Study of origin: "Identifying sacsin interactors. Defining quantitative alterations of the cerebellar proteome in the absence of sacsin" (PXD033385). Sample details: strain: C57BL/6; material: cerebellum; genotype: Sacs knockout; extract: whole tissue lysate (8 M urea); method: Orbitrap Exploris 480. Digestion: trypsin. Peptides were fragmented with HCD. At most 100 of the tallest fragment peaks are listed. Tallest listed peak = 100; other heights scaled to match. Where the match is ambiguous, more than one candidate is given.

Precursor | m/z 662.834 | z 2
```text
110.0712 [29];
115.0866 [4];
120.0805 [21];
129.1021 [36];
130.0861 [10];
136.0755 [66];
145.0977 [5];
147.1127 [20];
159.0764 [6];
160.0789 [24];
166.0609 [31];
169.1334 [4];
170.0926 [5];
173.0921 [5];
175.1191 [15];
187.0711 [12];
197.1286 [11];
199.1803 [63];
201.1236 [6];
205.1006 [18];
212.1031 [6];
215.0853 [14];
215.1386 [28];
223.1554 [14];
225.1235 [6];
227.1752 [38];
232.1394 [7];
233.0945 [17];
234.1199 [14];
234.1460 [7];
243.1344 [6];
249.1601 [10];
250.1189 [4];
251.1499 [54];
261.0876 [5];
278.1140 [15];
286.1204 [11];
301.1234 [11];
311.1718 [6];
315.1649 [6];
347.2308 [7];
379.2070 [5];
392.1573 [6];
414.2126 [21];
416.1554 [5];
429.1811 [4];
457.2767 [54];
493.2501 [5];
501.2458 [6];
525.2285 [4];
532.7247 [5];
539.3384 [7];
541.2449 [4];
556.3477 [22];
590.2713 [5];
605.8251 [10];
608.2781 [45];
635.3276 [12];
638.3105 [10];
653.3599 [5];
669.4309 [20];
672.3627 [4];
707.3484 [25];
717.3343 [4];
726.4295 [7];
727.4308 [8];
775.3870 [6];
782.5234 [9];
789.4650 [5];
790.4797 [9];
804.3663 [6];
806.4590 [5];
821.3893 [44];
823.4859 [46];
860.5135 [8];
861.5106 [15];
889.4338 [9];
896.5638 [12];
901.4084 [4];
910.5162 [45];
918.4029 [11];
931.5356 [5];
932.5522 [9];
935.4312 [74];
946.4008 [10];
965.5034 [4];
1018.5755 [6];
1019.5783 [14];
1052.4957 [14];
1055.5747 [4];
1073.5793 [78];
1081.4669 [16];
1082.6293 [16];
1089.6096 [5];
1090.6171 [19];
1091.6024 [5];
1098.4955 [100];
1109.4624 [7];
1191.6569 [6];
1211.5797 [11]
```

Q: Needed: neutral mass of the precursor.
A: (m/z − 1.00728) × 2 = 1323.653 Da.

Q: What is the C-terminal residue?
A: Arginine (R).

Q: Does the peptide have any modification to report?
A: Yes: formylation on S7.

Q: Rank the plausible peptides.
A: LLYNNVS[+27.9949]NFGR
Probability correct: 90%

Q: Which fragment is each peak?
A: immonium F at 120.08, immonium Y at 136.08, y1 at 175.12, a2 at 199.18, b2 at 227.18, y2 at 232.14, y3 at 379.21, internal YNN at 392.16, y4 at 493.25, y5-H2O at 590.27, y5 at 608.28, y6 at 707.35, y7-NH3 at 804.37, y7 at 821.39, y8-NH3 at 918.40, y8 at 935.43, y9-NH3 at 1081.47, y9 at 1098.50, y10 at 1211.58

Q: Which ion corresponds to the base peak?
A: m/z 1098.4955 is identified as y9, representing the last 9 residues (YNNVSNFGR), charge 1+.

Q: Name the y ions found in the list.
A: y1, y2, y3, y4, y5, y6, y7, y8, y9 and y10.